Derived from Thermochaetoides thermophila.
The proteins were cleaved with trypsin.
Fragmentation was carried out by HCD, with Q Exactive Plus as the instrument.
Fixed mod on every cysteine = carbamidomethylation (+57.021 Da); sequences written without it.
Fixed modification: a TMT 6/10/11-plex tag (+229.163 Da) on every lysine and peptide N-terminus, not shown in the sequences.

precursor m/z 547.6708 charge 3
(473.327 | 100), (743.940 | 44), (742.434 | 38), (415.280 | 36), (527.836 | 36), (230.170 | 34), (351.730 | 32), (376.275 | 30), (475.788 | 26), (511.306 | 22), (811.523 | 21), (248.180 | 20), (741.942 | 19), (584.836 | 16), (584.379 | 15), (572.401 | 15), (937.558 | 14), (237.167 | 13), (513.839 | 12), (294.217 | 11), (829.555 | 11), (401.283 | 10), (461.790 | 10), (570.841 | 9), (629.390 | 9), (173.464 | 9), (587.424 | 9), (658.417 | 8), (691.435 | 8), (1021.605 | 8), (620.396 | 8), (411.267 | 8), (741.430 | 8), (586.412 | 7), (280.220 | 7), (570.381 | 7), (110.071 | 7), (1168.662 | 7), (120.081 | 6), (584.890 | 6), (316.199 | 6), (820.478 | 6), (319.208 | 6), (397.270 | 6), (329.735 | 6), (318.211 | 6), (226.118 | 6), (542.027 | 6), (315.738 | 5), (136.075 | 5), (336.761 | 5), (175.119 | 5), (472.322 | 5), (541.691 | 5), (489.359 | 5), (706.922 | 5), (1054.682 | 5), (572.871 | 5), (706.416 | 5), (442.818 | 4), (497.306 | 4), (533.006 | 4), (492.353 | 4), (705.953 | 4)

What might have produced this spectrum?
KAYEAFPK (99%)

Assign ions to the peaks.
| m/z | ion |
|---|---|
| 376.275 | y1 |
| 473.327 | y2 |
| 237.167 | y2 2+ |
| 620.396 | y3 |
| 691.435 | y4 |
| 820.478 | y5 |
| 587.424 | b1 |
| 294.217 | b1 2+ |
| 329.735 | b2 2+ |
| 411.267 | b3 2+ |
| 475.788 | b4 2+ |
| 1021.605 | b5 |
| 511.306 | b5 2+ |
| 584.836 | b6 2+ |
| 120.081 | F immonium |
| 136.075 | Y immonium |
| 230.170 | tag ion |

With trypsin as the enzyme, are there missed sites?
Missed cleavage count: 1; located after K1.

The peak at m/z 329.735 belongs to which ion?
m/z 329.735 is identified as b2 2+, representing the first 2 residues (KA), charge 2+.

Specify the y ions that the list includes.
y1, y2, y3, y4 and y5.